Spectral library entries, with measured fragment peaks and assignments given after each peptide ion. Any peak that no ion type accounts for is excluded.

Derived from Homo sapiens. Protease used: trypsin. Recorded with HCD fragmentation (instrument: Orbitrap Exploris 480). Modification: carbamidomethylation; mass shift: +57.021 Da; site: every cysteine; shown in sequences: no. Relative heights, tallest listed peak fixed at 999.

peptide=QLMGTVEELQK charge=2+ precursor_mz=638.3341
MZ 1147.604 INT 104 "y10"
MZ 1111.547 INT 120 "b10-H2O"
MZ 1034.519 INT 993 "y9"
MZ 1017.498 INT 77 "y9-NH3"
MZ 1016.510 INT 62 "y9-H2O"
MZ 983.487 INT 155 "b9-H2O"
MZ 903.478 INT 999 "y8"
MZ 886.458 INT 107 "y8-NH3"
MZ 885.471 INT 140 "y8-H2O"
MZ 870.404 INT 313 "b8-H2O"
MZ 846.458 INT 221 "y7"
MZ 745.409 INT 393 "y6"
MZ 742.349 INT 80 "b7-NH3"
MZ 741.360 INT 158 "b7-H2O"
MZ 646.340 INT 419 "y5"
MZ 630.322 INT 50 "b6"
MZ 629.327 INT 562 "prec-H2O^2"
MZ 628.329 INT 52 "y5-H2O"
MZ 517.297 INT 237 "y4"
MZ 513.248 INT 50 "b5-H2O"
MZ 508.757 INT 52 "y9-H2O^2"
MZ 499.289 INT 52 "y4-H2O"
MZ 443.238 INT 45 "y8-H2O^2"
MZ 388.256 INT 255 "y3"
MZ 387.187 INT 50 "int. GTVE"
MZ 373.190 INT 89 "b3"
MZ 372.176 INT 43 "int. EEL"
MZ 358.161 INT 60 "int. VEE"
MZ 356.164 INT 177 "b3-NH3"
MZ 355.180 INT 54 "b3-H2O"
MZ 290.118 INT 41 "int. MGT"
MZ 275.172 INT 214 "y2"
MZ 272.107 INT 98 "int. MGT-H2O"
MZ 259.093 INT 65 "int. EE"
MZ 258.145 INT 264 "y2-NH3"
MZ 257.161 INT 146 "y2-H2O"
MZ 242.150 INT 439 "b2"
MZ 229.118 INT 43 "int. VE"
MZ 225.123 INT 145 "b2-NH3"
MZ 224.140 INT 416 "b2-H2O"
MZ 214.155 INT 999 "a2"
MZ 201.124 INT 89 "int. TV"
MZ 189.070 INT 42 "int. MG"
MZ 183.113 INT 38 "int. TV-H2O"
MZ 173.128 INT 84 "int. TV-CO"
MZ 159.077 INT 50 "int. GT"
MZ 147.113 INT 329 "y1"
MZ 141.066 INT 62 "int. GT-H2O"
MZ 131.082 INT 40 "int. GT-CO"
MZ 130.086 INT 165 "y1-NH3"
MZ 129.102 INT 370 "y1-H2O"
How sure: 99%